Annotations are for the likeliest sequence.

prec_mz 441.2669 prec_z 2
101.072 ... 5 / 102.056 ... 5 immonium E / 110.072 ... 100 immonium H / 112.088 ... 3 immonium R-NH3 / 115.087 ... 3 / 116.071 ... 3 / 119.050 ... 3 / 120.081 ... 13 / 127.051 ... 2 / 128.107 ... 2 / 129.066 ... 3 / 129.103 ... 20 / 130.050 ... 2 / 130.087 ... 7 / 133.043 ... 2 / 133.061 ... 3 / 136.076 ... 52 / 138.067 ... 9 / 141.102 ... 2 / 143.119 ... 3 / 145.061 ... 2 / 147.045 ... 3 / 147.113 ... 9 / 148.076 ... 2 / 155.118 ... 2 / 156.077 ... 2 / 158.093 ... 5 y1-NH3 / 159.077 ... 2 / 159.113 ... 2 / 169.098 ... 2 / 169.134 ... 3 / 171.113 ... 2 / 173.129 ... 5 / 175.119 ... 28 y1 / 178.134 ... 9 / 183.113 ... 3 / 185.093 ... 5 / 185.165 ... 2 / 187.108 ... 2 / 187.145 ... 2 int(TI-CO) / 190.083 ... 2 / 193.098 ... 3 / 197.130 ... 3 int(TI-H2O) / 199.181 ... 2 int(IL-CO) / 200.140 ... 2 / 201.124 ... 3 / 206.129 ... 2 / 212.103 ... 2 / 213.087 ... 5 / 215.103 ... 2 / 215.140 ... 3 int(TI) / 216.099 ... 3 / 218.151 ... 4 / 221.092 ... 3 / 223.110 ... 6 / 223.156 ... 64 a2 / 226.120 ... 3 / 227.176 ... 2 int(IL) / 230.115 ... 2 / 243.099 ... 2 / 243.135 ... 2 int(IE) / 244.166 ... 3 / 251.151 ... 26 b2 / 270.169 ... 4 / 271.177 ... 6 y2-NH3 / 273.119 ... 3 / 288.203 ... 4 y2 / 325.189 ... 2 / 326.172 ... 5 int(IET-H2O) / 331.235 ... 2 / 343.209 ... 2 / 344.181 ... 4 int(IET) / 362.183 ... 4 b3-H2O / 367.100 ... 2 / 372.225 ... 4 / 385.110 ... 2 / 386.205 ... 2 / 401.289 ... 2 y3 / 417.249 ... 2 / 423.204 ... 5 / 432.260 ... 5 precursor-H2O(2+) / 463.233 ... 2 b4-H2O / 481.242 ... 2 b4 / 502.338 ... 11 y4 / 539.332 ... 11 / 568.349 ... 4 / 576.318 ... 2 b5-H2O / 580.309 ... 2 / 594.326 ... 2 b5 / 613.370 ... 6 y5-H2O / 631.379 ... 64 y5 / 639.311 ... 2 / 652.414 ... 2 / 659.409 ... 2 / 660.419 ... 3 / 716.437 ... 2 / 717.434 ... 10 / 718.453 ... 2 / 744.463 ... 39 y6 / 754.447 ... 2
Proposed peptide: HIETILR (99%)
Formula: C39H68N12O11 | Intensity explained: 56% | Bond coverage: 6 of 6 | Observed mass: 880.519 Da | Order taken from the database: none

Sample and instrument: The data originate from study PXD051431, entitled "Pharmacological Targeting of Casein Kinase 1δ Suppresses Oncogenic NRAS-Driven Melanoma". The analysed material came from Homo sapiens. The study asks how oncogenic NRAS Q61 mutants are stabilised in melanoma and identifies CK1δ and the deubiquitinase USP46 as regulators. Tandem affinity purification coupled to mass spectrometry was used to find interactors of FLAG-S-tagged NRAS Q61R and USP46, compared with an empty vector control, in melanoma cells. The sample: strain: SK-MEL-103; material: cells; treatment: bait: empty vector (FLAG-S); extract: tandem affinity purification (anti-FLAG then S-protein). Digestion enzyme: trypsin. Acquired on Q Exactive with HCD.